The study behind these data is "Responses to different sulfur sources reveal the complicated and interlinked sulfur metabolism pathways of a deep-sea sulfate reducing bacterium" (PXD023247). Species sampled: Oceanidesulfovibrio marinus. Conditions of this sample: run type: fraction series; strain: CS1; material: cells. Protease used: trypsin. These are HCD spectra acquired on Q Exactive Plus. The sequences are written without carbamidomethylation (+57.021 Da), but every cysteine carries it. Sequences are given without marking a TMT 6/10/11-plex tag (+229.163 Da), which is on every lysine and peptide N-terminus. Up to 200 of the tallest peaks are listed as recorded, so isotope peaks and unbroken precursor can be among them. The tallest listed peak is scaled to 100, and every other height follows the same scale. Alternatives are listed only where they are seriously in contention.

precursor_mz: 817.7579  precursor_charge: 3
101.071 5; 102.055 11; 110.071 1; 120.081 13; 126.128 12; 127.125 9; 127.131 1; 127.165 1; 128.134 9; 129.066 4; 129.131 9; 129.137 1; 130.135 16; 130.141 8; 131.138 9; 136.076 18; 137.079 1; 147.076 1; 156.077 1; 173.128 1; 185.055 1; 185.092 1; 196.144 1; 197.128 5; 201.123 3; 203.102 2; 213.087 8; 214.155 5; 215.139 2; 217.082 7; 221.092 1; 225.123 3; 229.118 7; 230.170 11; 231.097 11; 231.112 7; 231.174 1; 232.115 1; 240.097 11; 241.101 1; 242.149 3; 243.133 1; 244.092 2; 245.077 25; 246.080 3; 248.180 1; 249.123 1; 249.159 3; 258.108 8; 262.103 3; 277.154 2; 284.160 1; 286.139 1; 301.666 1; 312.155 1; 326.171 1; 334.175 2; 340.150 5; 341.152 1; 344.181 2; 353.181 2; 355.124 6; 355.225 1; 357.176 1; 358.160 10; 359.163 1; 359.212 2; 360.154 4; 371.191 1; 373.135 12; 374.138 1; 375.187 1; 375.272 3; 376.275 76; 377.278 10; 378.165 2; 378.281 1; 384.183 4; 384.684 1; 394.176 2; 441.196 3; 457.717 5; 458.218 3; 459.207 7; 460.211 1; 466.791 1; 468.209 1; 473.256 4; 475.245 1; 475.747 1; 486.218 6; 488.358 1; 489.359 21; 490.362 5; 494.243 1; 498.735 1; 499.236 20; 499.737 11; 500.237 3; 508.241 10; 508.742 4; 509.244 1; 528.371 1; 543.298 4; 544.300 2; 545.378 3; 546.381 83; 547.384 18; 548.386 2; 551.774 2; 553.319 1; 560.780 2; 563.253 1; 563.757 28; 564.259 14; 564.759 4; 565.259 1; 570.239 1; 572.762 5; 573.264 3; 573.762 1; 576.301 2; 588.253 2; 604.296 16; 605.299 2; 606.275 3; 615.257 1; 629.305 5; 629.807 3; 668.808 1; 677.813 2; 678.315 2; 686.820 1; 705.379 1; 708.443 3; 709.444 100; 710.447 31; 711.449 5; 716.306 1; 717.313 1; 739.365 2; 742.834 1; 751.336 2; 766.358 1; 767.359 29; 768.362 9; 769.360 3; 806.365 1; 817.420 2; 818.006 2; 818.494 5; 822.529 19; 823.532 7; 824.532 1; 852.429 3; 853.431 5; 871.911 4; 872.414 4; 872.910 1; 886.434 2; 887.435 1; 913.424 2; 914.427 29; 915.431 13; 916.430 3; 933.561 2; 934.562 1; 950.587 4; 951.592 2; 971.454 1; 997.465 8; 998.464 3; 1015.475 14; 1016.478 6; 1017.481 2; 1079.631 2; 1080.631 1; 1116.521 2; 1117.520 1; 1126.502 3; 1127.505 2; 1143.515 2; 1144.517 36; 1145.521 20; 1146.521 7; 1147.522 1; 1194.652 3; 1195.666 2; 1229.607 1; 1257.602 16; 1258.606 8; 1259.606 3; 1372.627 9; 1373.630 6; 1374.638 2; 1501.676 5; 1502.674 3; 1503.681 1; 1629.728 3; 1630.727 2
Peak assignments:
| m/z | ion |
|---|---|
| 376.275 | y1 |
| 489.359 | y2 |
| 546.381 | y3 |
| 709.444 | y4 |
| 355.225 | y4++ |
| 822.529 | y5 |
| 950.587 | y6 |
| 1079.631 | y7 |
| 1194.652 | y8 |
| 359.212 | b1 |
| 473.256 | b2 |
| 604.296 | b3 |
| 767.359 | b4 |
| 914.427 | b5 |
| 1015.475 | b6 |
| 1144.517 | b7 |
| 1257.602 | b8 |
| 1372.627 | b9 |
| 1501.676 | b10 |
| 1629.728 | b11 |
| 528.371 | y3-H2O |
| 933.561 | y6-NH3 |
| 997.465 | b6-H2O |
| 1126.502 | b7-H2O |
| 576.301 | a3 |
| 739.365 | a4 |
| 886.434 | a5 |
| 1116.521 | a7 |
| 1229.607 | a8 |
| 201.123 | internal-ID-CO |
| 203.102 | internal-TE-CO |
| 213.087 | internal-TE-H2O |
| 214.155 | internal-QI-CO |
| 215.139 | internal-EI-CO |
| 217.082 | internal-DE-CO |
| 221.092 | internal-YG |
| 225.123 | internal-EI-H2O |
| 229.118 | internal-ID |
| 231.097 | internal-TE |
| 231.112 | internal-FT-H2O |
| 240.097 | internal-EQ-H2O |
| 242.149 | internal-QI |
| 243.133 | internal-EI |
| 245.077 | internal-DE |
| 249.123 | internal-FT |
| 249.159 | internal-IY-CO |
| 258.108 | internal-EQ |
| 277.154 | internal-IY |
| 326.171 | internal-TEI-H2O |
| 334.175 | internal-IYG |
| 340.150 | internal-EID-H2O |
| 344.181 | internal-TEI |
| 353.181 | internal-EQI-H2O |
| 355.124 | internal-DEQ-H2O |
| 358.160 | internal-EID |
| 360.154 | internal-FTE-H2O |
| 371.191 | internal-EQI |
| 373.135 | internal-DEQ |
| 378.165 | internal-FTE |
| 459.207 | internal-TEID |
| 486.218 | internal-IDEQ |
| 101.071 | Imm-Q |
| 102.055 | Imm-E |
| 120.081 | Imm-F |
| 136.076 | Imm-Y |
| 230.170 | whole tag |
| 126.128 | tag reporter |
| 127.125 | tag reporter |
| 127.131 | tag reporter |
| 128.134 | tag reporter |
| 129.131 | tag reporter |
| 129.137 | tag reporter |
| 130.135 | tag reporter |
| 130.141 | tag reporter |
| 131.138 | tag reporter |
| 137.079 | Imm-Y isotope |
| 231.174 | whole tag isotope |
| 232.115 | internal-FT-H2O isotope |
| 241.101 | internal-EQ-H2O isotope |
| 246.080 | internal-DE isotope |
| 341.152 | internal-EID-H2O isotope |
| 359.163 | internal-EID isotope |
| 374.138 | internal-DEQ isotope |
| 377.278 | y1 isotope |
| 378.281 | y1 2nd isotope |
| 460.211 | internal-TEID isotope |
| 490.362 | y2 isotope |
| 547.384 | y3 isotope |
| 548.386 | y3 2nd isotope |
| 605.299 | b3 isotope |
| 710.447 | y4 isotope |
| 711.449 | y4 2nd isotope |
| 768.362 | b4 isotope |
| 769.360 | b4 2nd isotope |
| 823.532 | y5 isotope |
| 824.532 | y5 2nd isotope |
| 887.435 | a5 isotope |
| 915.431 | b5 isotope |
| 916.430 | b5 2nd isotope |
| 934.562 | y6-NH3 isotope |
| 951.592 | y6 isotope |
| 998.464 | b6-H2O isotope |
| 1016.478 | b6 isotope |
| 1017.481 | b6 2nd isotope |
| 1080.631 | y7 isotope |
| 1117.520 | a7 isotope |
| 1127.505 | b7-H2O isotope |
| 1145.521 | b7 isotope |
| 1146.521 | b7 2nd isotope |
| 1147.522 | b7 3rd isotope |
| 1195.666 | y8 isotope |
| 1258.606 | b8 isotope |
| 1259.606 | b8 2nd isotope |
| 1373.630 | b9 isotope |
| 1374.638 | b9 2nd isotope |
| 1502.674 | b10 isotope |
| 1503.681 | b10 2nd isotope |
| 1630.727 | b11 isotope |
Top hit: ENMYFTEIDEQIYGIK
Confidence: 0.99
Could also be: none
Modified residues: only the fixed ones
Formula: C106[13C]8H173N21[15N]2O34S
Cleavages seen: 15 of 15
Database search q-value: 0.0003
Protein's organism: Oceanidesulfovibrio marinus
Precursor neutral mass: 2450.252 Da
Residues the ladder does not order: none